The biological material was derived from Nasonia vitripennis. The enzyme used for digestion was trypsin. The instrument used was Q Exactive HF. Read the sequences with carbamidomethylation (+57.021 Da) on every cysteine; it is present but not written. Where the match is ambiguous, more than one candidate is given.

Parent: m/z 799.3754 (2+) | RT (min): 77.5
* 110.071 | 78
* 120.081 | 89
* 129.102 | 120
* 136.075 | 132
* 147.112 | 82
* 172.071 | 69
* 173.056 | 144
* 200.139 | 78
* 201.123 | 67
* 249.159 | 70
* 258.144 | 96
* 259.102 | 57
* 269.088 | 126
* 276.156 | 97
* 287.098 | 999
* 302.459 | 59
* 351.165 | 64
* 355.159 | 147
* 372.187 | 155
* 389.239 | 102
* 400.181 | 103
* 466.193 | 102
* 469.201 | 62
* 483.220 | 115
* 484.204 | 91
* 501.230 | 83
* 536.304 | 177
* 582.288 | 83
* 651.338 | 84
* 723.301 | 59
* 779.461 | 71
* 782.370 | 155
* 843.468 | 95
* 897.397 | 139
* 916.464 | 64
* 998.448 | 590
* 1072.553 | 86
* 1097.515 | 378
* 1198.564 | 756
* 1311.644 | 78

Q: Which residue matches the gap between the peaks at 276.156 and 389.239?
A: Here the gap is 113.083, a match for leucine or isoleucine (L/I) with its residue mass of 113.084.

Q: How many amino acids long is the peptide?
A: A total of 14 residues.

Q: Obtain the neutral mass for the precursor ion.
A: Multiplying (m/z − 1.00728) by 2 gives a neutral mass of 1596.736 Da.

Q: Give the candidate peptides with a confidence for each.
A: DGNITVTDMDFIEK - 0.99

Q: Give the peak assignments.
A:
* 120.081 = imm(F)
* 129.102 = y1-H2O
* 147.112 = y1
* 172.071 = internal-GN
* 173.056 = b2
* 201.123 = internal-TV
* 258.144 = y2-H2O
* 259.102 = a3
* 269.088 = b3-H2O
* 276.156 = y2
* 287.098 = b3
* 372.187 = a4
* 389.239 = y3
* 400.181 = b4
* 483.220 = b5-H2O
* 484.204 = b5-NH3
* 501.230 = b5
* 536.304 = y4
* 582.288 = b6-H2O
* 651.338 = y5
* 782.370 = y6
* 897.397 = y7
* 998.448 = y8
* 1097.515 = y9
* 1198.564 = y10
* 1311.644 = y11

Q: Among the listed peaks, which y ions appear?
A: y1, y2, y3, y4, y5, y6, y7, y8, y9, y10 and y11.